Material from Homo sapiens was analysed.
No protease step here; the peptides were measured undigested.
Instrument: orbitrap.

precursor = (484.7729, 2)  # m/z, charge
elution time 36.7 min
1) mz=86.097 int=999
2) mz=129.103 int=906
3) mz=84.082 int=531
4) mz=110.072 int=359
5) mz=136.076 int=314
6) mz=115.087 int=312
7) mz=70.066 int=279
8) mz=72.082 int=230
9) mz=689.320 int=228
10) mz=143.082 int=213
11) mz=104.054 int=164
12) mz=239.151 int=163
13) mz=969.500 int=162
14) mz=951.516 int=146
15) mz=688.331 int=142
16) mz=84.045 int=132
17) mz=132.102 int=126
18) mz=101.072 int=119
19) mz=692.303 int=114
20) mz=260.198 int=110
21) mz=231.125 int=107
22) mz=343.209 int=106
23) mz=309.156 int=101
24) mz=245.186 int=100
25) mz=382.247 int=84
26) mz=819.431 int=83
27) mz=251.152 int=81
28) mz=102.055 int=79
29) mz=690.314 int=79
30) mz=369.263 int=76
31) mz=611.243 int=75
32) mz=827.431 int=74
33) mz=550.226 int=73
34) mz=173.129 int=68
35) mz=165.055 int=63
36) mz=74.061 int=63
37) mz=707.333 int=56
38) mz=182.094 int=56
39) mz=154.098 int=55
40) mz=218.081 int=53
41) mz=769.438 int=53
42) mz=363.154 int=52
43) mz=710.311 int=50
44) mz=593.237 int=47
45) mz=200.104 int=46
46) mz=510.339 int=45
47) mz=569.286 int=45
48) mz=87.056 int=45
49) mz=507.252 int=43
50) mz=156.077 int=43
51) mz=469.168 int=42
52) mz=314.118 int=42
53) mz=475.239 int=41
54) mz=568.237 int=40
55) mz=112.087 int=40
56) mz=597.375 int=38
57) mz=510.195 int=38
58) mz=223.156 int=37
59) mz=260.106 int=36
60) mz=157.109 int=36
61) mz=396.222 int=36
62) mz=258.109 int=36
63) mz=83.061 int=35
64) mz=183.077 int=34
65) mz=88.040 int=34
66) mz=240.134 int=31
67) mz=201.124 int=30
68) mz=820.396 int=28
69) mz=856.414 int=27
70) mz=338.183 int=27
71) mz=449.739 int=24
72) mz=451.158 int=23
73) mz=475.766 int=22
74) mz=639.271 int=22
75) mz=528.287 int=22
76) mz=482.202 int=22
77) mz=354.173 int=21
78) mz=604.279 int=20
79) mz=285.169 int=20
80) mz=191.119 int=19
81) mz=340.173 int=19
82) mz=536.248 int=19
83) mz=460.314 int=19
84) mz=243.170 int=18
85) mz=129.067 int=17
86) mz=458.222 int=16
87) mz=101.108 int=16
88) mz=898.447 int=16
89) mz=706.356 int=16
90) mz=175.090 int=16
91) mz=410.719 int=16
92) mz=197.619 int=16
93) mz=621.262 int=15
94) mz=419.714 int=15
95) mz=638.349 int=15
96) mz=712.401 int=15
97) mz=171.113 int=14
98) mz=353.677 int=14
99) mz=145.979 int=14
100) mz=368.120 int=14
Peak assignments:
immonium L/I: 86.097
immonium K-NH3: 84.082
immonium H: 110.072
immonium M: 104.054
immonium Q-NH3: 84.045
y1: 132.102
a1: 101.072
y2: 245.186
y3: 382.247
b7-H2O: 819.431
b6-NH3: 707.333
b2-H2O: 182.094
y6: 769.438
b2: 200.104
y4: 510.339
b5-H2O: 569.286
b3-NH3: 314.118
b2-NH3: 183.077
precursor-H2O++: 475.766
b6-NH3++: 354.173
immonium K: 101.108
b6-H2O: 706.356
b6-H2O++: 353.677
Candidates:
* QAMQKHLL (0.98)
Mods: none | Mass error: +4.0 ppm | Matched intensity: 35% | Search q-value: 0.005 | Source protein: Condensin complex subunit 3 (NCAPG, Q9BPX3) | Protein positions: 263-270 | Order not shown by the fragments: Q1-A2, M3-Q4
Probably mixed in: AADDHTVKL/2 at m/z 485.26, with b2 143.082, b3 258.109, y2 260.198, y4 460.314, b5 510.195, y5 597.375, b6 611.243, b7 710.311, y6 712.401, y7 827.431